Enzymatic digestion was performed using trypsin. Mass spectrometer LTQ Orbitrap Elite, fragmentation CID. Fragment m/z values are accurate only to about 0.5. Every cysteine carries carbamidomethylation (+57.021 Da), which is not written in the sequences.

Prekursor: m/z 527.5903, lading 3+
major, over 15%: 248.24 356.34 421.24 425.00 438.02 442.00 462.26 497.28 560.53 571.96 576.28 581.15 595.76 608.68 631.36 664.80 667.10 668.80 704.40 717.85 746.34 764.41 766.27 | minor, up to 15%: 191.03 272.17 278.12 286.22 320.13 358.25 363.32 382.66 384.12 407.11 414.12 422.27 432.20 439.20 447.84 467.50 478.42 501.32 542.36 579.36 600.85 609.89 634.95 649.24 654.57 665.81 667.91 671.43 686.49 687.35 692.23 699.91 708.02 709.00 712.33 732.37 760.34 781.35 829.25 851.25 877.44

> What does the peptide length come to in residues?
A total of 15 residues.

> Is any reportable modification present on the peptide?
None.

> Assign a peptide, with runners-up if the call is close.
  SGSSTASWIQNVDTK - 99%

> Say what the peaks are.
mz,ion
704.40,y6
581.15,y10^2+
717.85,b14^2+
764.41,b8
576.28,y5
560.53,b11^2+
462.26,y4
746.34,b8-18
248.24,y2
687.35,y6-17
363.32,y3
877.44,b9
382.66,b8^2+